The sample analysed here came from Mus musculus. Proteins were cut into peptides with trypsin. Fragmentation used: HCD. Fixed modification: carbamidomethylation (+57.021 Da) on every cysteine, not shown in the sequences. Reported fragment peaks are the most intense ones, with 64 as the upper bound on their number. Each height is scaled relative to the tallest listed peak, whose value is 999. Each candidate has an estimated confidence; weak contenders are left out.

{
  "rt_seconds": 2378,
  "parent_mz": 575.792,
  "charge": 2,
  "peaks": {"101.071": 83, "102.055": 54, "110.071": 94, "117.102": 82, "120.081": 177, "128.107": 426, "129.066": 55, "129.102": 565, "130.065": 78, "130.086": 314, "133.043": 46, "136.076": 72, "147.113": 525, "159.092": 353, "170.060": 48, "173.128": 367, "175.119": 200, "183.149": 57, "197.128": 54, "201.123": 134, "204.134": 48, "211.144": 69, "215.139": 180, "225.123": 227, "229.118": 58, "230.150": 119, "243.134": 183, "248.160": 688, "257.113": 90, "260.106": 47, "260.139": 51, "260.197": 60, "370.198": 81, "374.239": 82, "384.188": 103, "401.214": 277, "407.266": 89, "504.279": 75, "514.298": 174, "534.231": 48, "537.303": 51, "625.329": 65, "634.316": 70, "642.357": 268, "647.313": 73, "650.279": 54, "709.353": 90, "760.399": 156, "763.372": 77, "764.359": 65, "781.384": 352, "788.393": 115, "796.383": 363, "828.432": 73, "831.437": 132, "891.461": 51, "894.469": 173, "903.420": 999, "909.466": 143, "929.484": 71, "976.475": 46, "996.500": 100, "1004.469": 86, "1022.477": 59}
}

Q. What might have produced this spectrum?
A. [+27.9949]-DLLFRDDTK - 0.85

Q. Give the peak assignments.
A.
- 120.081: immonium F
- 129.102: y1-H2O
- 130.086: y1-NH3
- 147.113: y1
- 229.118: a2
- 230.150: y2-H2O
- 248.160: y2
- 257.113: b2
- 370.198: b3
- 504.279: y8 2+
- 534.231: internal FRDD
- 634.316: y5
- 760.399: a6
- 763.372: y6-H2O
- 764.359: y6-NH3
- 781.384: y6
- 788.393: b6
- 894.469: y7
- 903.420: b7
- 976.475: a8
- 1004.469: b8

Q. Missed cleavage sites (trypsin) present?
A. 1 (after R5).

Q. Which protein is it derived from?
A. Serotransferrin (Tf, Q921I1), residues 646 to 654; the same sequence is also encoded elsewhere (other genes: 1).

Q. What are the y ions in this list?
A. y1, y2, y5, y6, y7 and y8.